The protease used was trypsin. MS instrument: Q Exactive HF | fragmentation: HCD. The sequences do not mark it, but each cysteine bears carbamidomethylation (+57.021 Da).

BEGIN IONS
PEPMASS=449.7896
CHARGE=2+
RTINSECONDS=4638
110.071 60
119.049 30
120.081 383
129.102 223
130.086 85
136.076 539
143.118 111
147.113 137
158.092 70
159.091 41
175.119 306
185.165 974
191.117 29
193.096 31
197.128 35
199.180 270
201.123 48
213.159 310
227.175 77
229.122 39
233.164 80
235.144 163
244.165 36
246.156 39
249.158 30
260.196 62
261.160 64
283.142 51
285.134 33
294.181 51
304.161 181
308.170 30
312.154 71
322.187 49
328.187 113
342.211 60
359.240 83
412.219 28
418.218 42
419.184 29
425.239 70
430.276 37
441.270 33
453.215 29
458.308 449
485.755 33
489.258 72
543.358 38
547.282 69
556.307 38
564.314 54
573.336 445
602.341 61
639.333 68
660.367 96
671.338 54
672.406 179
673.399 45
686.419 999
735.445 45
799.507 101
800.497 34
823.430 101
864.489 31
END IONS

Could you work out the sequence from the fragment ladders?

With a charge of 2+, the precursor at m/z 449.7896 amounts to 897.565 Da as a neutral molecule.

y series | from C-terminus | start H2O + H+ (19.018):
y1 175.119: +156.101 = R
y2 246.156: +71.037 = A
y3 359.240: +113.084 = L/I
y4 458.308: +99.068 = V
y5 573.336: +115.028 = D
y6 686.419: +113.083 = L/I
y7 799.507: +113.088 = L/I
Gap from the last y ion to MH+: 99.06 = V

The b series goes from the N-terminus, and its starting value is a proton (1.007):
b2 213.159: +212.152 = a gap that could be L/I + V
b4 441.270: +228.111 = a gap that could be D + L/I, or E + V, or M + P

Record: peptide VIIDVLAR, matched; mass 897.565 Da, calculated. These steps cannot tell L from I.

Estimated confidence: 0.99
Annotation:
175.119: y(1)
246.156: y(2)
359.240: y(3)
458.308: y(4)
573.336: y(5)
686.419: y(6)
799.507: y(7)
213.159: b(2)
441.270: b(4)
158.092: y(1)-NH3
342.211: y(3)-NH3
556.307: y(5)-NH3
185.165: a(2)
199.180: int(II-CO)
227.175: int(II)
328.187: int(IDV)